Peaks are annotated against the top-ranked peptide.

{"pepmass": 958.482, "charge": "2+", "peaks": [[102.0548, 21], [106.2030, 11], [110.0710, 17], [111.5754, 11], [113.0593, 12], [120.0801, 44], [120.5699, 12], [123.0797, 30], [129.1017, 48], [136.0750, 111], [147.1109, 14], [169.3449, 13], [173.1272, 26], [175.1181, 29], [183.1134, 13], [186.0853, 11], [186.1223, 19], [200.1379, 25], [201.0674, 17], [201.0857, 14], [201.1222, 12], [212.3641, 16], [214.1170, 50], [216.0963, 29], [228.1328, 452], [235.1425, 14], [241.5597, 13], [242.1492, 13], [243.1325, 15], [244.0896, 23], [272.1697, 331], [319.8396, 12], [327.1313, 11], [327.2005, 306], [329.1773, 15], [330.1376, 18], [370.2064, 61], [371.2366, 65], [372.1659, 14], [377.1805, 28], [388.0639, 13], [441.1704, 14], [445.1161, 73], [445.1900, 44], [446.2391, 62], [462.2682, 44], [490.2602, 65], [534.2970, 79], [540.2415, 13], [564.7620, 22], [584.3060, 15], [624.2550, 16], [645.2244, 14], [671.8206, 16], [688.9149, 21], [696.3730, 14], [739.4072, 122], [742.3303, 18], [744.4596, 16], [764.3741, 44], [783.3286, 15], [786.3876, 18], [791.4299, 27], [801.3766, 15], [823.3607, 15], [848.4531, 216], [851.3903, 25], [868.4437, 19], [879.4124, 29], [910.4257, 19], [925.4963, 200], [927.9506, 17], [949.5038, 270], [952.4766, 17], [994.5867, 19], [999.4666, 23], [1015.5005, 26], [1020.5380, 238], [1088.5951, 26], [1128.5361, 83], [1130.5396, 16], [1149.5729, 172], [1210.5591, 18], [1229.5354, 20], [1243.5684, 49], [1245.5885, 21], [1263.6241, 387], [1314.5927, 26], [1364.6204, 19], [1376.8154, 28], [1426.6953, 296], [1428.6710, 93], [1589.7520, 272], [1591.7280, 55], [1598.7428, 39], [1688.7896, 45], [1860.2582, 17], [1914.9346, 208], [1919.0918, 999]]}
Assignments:
* 175.12 = y1
* 272.17 = y2
* 371.24 = y3
* 534.30 = y4
* 791.43 = y6
* 848.45 = y7
* 949.50 = y8
* 1020.54 = y9
* 1149.57 = y10
* 1263.62 = y11
* 1426.70 = y12
* 1589.75 = y13
* 228.13 = b2
* 327.20 = b3
* 490.26 = b4
* 1364.62 = b12-H2O
* 200.14 = a2
* 462.27 = a4
* 186.12 = int. NV-CO
* 201.09 = int. EA
* 214.12 = int. NV
* 216.10 = int. TGG
* 244.09 = int. NE
* 327.13 = int. YY
* 377.18 = int. NVY
* 441.17 = int. YYN
* 540.24 = int. NVYY
* 102.05 = Imm-E
* 136.08 = Imm-Y
Peptide call: INVYYNEATGGK[Lactyl]YVPR [fair, 75%]

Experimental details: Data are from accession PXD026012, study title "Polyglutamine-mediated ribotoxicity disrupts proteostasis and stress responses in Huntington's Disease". Species in the dataset: Homo sapiens and Mus musculus. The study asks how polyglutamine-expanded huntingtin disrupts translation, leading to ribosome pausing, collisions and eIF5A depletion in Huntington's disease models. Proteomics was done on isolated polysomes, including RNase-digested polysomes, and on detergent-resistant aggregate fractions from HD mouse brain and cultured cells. Sample conditions: method: HCD, Orbitrap MS/MS peak list (MaxQuant). Digestion was done with trypsin. These are deconvoluted peaks, so an ion of higher charge, the precursor included, can appear at its 1+ m/z.